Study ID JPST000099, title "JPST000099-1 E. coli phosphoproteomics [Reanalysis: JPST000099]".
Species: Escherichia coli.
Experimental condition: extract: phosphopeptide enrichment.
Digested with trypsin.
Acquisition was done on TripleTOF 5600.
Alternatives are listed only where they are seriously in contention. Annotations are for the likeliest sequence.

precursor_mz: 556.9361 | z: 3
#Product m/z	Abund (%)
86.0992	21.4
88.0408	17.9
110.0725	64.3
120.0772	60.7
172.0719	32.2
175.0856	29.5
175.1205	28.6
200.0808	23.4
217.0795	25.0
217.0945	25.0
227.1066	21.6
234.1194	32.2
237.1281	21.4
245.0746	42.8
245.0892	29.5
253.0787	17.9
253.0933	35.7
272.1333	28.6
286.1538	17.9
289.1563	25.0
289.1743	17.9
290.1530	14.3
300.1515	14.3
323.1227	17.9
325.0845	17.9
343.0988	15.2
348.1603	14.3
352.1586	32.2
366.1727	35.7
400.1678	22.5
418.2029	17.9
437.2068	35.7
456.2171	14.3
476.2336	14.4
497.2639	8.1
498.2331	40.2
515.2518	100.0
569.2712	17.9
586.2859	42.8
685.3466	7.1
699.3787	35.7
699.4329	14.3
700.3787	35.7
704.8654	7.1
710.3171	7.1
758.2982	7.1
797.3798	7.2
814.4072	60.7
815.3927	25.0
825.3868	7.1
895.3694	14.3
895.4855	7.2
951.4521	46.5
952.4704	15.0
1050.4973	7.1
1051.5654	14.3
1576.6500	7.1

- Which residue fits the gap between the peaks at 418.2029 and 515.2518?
  A gap of 97.0489 fits proline (P), residue mass 97.0528.

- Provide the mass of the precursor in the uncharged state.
  It is 1667.786 Da, since (m/z − 1.00728) × 3 gives that value.

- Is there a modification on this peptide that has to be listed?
  No, none to report.

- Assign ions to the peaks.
  y1+ +R (175.1205), y2+ +N (289.1563), y3+ +E (418.2029), y4+ +P (515.2518), y5+ +A (586.2859), y6+ +L (699.3787), y7+ +D (814.4072), y8+ +H (951.4521), y8++ (476.2336), y2-NH3+ (272.1333), y4-NH3+ (498.2331), y5-NH3+ (569.2712), y7-NH3+ (797.3798), b2-NH3+ (245.0892), a2+ (234.1194), internal DE-CO (217.0795), internal DE (245.0746), internal HD (253.0933), internal DLA (300.1515), internal VHD (352.1586), internal HDL (366.1727), Imm-L/I (86.0992), Imm-H (110.0725)

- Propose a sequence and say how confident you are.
  NFDEIVHDLAPENR
ID confidence: secure, 99%
Other possibilities: none in contention

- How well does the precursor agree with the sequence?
  The m/z should be 556.9374 in theory, so the error is -2.3 ppm.

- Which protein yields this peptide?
  Malate synthase G (glcB, P37330), residues 38 to 51.

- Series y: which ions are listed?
  y1, y2, y3, y4, y5, y6, y7 and y8.